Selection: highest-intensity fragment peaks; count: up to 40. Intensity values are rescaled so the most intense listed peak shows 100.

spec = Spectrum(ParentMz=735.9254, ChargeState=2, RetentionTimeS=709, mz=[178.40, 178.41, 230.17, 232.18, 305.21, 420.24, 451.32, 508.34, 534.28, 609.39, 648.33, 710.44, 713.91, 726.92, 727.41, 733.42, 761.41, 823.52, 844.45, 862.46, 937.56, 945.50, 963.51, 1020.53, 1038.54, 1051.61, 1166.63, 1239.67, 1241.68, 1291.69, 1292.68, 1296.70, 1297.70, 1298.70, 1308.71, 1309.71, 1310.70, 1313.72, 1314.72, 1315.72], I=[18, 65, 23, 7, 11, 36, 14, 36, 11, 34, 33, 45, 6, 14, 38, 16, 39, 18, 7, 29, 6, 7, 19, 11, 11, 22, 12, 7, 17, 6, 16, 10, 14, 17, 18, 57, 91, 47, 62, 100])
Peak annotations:
m/z 451.32: y1
m/z 508.34: y2
m/z 609.39: y3
m/z 710.44: y4
m/z 823.52: y5
m/z 937.56: y6
m/z 1051.61: y7
m/z 420.24: b1
m/z 534.28: b2
m/z 648.33: b3
m/z 761.41: b4
m/z 862.46: b5
m/z 963.51: b6
m/z 1020.53: b7
m/z 844.45: b5-H2O
m/z 945.50: b6-H2O
m/z 733.42: a4
m/z 726.92: prec-H2O++
m/z 727.41: prec-NH3++
m/z 305.21: cleaved tag
First choice: [TMTpro]-DNNLTTGK[TMTpro] (0.50) or [TMTpro]-DNNITTGK[TMTpro] (0.50)
I/L variants: identical fragment masses.

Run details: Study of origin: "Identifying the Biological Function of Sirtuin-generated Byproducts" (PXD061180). The sample derives from Homo sapiens. Peptides were generated by digestion with trypsin. The mass spectrometer used was Orbitrap Fusion Lumos, with HCD as the fragmentation method.